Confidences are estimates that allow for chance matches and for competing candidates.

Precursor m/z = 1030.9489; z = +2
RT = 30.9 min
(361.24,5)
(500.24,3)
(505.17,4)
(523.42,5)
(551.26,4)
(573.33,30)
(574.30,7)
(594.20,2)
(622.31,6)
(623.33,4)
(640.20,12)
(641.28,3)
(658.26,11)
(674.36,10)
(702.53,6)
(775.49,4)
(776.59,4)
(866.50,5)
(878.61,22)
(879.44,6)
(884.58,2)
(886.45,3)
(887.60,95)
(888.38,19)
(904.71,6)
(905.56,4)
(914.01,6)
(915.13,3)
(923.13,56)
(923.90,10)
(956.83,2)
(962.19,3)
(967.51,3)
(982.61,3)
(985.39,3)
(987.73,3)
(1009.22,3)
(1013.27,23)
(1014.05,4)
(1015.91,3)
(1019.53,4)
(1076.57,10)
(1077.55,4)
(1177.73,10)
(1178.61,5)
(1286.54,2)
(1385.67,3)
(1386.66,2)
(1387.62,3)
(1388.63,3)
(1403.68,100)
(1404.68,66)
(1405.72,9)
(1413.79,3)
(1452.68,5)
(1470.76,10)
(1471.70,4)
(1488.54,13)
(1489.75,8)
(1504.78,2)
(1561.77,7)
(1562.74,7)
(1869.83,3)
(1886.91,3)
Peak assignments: 361.24 (y3+ +SVR), 573.33 (y5+ +PD), 674.36 (y6+ +T), 775.49 (y7+ +T), 1019.53 (y9+ +DE), 1076.57 (y10+ +G), 1177.73 (y11+ +T), 1403.68 (y13+ +PE), 702.53 (y13++), 1504.78 (y14+ +T), 1561.77 (y15+ +G), 887.60 (y17++ +PD), 923.13 (y18++ +A), 500.24 (b5+), 658.26 (b7+ +GT), 985.39 (b10+ +PET), 1286.54 (b13+ +GDE), 1387.62 (b14+ +T), 1488.54 (b15+ +T), 1886.91 (b19+), 886.45 (y8-H2O+), 1385.67 (y13-H2O+), 878.61 (y17-H2O++), 640.20 (b7-H2O+), 866.50 (b9-H2O+), 967.51 (b10-H2O+), 1470.76 (b15-H2O+), 1869.83 (b19-NH3+), 574.30 (y5+ M+1), 1077.55 (y10+ M+1), 1178.61 (y11+ M+1), 1388.63 (b14+ M+1), 1404.68 (y13+ M+1), 1471.70 (b15-H2O+ M+1), 1562.74 (y15+ M+1)
Top hit: TDAPDGTPETGDETTPDSVR
Probability correct: 0.99
Modified residues: none
Monoisotopic mass: 2059.8818 Da
Precursor mass error: +0.7 ppm
Cleavages seen: 13 of 19
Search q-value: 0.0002
Protein: Cob(I)yrinic acid a,c-diamide adenosyltransferase (JK351_16720, A0A8T5CHD4)
Position in protein: 2-21
Protein's organism: Haloferax volcanii
Neutral mass: 2059.883 Da
Order taken from the database: T1-D2, P4-D5, P8-E9, D12-E13, P16-D17, S18-V19

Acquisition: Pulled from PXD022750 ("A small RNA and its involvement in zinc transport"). The sample was sourced from Haloferax volcanii. The sample: strain: H66; genotype: wild type; material: cells; extract: cytosolic fraction; medium: Hv-Ca medium with uracil; time: exponential phase (OD650 0.6-0.74). Digestion: trypsin. Instrument: LTQ Orbitrap Velos, CID. The fragment scans are low resolution (about ±0.5 m/z).